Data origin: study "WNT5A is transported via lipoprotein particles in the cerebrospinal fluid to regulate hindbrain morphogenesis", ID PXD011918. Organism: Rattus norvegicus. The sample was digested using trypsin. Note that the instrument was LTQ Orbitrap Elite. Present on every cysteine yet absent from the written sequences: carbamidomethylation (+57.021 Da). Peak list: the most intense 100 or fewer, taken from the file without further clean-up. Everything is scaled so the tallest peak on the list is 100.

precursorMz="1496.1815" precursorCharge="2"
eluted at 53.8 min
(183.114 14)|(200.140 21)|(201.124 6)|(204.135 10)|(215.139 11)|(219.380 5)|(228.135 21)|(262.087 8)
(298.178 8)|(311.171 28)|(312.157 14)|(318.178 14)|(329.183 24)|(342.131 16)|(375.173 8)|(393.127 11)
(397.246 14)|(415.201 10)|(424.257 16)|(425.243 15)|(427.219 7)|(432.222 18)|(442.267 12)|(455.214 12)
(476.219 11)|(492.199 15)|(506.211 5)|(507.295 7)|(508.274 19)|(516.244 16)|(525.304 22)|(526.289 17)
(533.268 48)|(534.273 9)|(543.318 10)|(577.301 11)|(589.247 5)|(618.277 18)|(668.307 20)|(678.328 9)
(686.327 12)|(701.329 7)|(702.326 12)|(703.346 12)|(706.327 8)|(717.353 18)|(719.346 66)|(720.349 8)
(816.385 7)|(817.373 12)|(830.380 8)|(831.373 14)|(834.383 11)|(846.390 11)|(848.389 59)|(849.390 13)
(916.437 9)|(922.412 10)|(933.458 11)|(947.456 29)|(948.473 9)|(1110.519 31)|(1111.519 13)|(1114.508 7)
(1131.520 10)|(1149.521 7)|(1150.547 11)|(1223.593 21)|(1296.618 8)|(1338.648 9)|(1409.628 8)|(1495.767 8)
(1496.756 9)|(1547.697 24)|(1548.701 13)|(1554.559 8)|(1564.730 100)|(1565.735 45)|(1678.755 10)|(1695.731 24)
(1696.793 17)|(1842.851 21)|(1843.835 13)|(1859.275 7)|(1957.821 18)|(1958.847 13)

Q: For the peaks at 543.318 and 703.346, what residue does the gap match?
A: gap=160.028; residue=cysteine (C) with carbamidomethylation; residue mass=160.031

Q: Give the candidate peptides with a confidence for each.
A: QVTLTCMVTDFMPEDIYVEWTNNGK
Est. probability: 99%

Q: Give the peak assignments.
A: 204.135 y2 +GK, 318.178 y3 +N, 432.222 y4 +N, 533.268 y5 +T, 719.346 y6 +W, 848.389 y7 +E, 947.456 y8 +V, 1110.519 y9 +Y, 1223.593 y10 +I, 1338.648 y11 +D, 1564.730 y13 +PE, 1842.851 y15 +FM, 228.135 b2 +QV, 329.183 b3 +T, 442.267 b4 +L, 543.318 b5 +T, 703.346 b6 +C, 834.383 b7 +M, 933.458 b8 +V, 1149.521 b10 +TD, 1296.618 b11 +F, 415.201 y4-NH3, 516.244 y5-NH3, 701.329 y6-H2O, 702.326 y6-NH3, 830.380 y7-H2O, 831.373 y7-NH3, 1547.697 y13-NH3, 1678.755 y14-NH3, 311.171 b3-H2O, 312.157 b3-NH3, 424.257 b4-H2O, 425.243 b4-NH3, 525.304 b5-H2O, 526.289 b5-NH3, 686.327 b6-NH3, 816.385 b7-H2O, 817.373 b7-NH3, 916.437 b8-NH3, 1131.520 b10-H2O, 1409.628 b12-H2O, 200.140 a2, 183.114 VT-H2O internal, 201.124 VT internal, 215.139 TL internal, 262.087 TC internal, 342.131 PED internal, 375.173 LTC internal, 393.127 TCM internal, 455.214 PEDI internal, 476.219 TLTC internal, 492.199 TCMV internal, 506.211 LTCM internal, 618.277 PEDIY internal, 534.273 y5 isotope, 720.349 y6 isotope, 849.390 y7 isotope, 1111.519 y9 isotope, 1548.701 y13-NH3 isotope, 1565.735 y13 isotope

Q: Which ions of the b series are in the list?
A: b2, b3, b4, b5, b6, b7, b8, b10 and b11.